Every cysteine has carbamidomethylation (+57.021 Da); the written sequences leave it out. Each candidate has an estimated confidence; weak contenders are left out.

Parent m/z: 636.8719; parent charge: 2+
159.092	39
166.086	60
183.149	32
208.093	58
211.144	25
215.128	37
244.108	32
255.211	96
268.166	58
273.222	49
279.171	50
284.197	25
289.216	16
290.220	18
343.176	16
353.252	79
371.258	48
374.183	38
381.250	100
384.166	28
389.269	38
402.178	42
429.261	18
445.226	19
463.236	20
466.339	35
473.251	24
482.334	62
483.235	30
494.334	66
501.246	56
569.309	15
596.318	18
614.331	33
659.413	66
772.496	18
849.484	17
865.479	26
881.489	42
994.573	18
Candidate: SAGWVIPIGLLF
Confidence in the match: very strong, 99%
Could also be: none
Mods: none
Precursor mass error: +1.1 ppm
Share of listed intensity explained: 53%
Neutral mass: 1271.729 Da
Cleavage: one end was not made by the enzyme
Stretches of unproven order: S1-W4, P7-G9
Peak labels: 159.092 = immonium W; 166.086 = y1; 268.166 = int PIG; 279.171 = y2; 284.197 = int IGL; 343.176 = int GWV; 374.183 = a4; 381.250 = int IPIG; 384.166 = b4-H2O; 402.178 = b4; 473.251 = a5; 483.235 = b5-H2O; 494.334 = int PIGLL; 501.246 = b5; 596.318 = b6-H2O; 614.331 = b6; 659.413 = y6; 772.496 = y7; 881.489 = b9; 994.573 = b10

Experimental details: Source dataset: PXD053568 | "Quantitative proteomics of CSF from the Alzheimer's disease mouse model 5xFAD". Biological source: Mus musculus. Conditions of this sample: material: cerebrospinal fluid. Digestion protease: trypsin. Instrument: Q Exactive HF; fragmentation: HCD.